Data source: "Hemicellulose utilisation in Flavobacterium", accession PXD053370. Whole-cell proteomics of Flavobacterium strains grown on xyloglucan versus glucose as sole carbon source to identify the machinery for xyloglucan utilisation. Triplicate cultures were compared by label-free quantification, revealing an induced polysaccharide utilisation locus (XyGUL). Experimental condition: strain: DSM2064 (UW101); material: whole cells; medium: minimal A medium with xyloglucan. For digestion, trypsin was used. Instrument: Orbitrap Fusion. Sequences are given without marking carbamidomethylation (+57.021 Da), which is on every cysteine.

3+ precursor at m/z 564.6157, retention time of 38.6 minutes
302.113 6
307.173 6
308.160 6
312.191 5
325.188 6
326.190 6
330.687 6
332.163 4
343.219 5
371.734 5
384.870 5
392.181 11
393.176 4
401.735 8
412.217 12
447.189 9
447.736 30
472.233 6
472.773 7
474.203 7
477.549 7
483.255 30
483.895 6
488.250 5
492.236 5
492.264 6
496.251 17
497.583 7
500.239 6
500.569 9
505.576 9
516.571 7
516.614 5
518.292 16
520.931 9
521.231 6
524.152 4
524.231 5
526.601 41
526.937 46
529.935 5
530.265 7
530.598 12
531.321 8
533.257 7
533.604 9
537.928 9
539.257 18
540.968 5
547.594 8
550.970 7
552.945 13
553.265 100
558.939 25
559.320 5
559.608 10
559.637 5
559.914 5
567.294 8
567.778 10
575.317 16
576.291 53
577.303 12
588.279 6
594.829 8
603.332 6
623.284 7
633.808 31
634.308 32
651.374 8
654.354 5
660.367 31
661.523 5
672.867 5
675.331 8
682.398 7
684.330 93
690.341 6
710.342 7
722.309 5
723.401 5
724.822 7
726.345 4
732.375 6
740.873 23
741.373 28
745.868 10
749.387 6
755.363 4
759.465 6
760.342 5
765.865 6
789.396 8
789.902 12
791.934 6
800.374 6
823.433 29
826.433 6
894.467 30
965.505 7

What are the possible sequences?
* NPITDWAAYEDKLR - 0.99

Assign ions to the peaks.
531.321: y4
660.367: y5
330.687: y5++
823.433: y6
412.217: y6++
894.467: y7
447.736: y7++
965.505: y8
483.255: y8++
576.291: y9++
633.808: y10++
684.330: y11++
740.873: y12++
789.396: y13++
526.601: y13+++
325.188: b3
567.294: y9-H2O++
567.778: y9-NH3++
675.331: y11-H2O++
307.173: b3-H2O
308.160: b3-NH3
524.231: b5-NH3
558.939: p-NH3+++
312.191: int PIT
526.937: y13+++ isotope
634.308: y10++ isotope
741.373: y12++ isotope
789.902: y13++ isotope